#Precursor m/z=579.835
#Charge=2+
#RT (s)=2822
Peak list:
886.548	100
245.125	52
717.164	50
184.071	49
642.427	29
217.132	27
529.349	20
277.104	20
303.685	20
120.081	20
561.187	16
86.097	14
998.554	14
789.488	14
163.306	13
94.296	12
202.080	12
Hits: {"GSGAPFIAGLIR": 0.90}
Chemical formula: C53H87N15O14 | Monoisotopic mass: 1157.6557 Da | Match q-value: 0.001 | Protein match: Uncharacterized protein (DDB_G0289015, Q54I47)
Peak labels: 86.097 is Imm-L/I, 120.081 is Imm-F, 184.071 is b3-H2O, 202.080 is b3, 217.132 is int(PF-CO), 245.125 is int(PF), 529.349 is y5, 642.427 is y6, 789.488 is y7, 886.548 is y8

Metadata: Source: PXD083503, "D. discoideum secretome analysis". Sample from Dictyostelium discoideum. Cells starved 6 h at 50 million cells/mL in phosphate buffer-sorbitol with CaCl2; supernatant cleared by successive centrifugations and 0.22 µm filtration; proteins identified by ESI-LC-MS/MS on a Q Exactive. Experimental condition: material: culture supernatant (secretome); treatment: starvation; time: 6 h; medium: phosphate buffer-sorbitol with 100 µM CaCl2. Digested with trypsin. What were the spectra measured on? Q Exactive.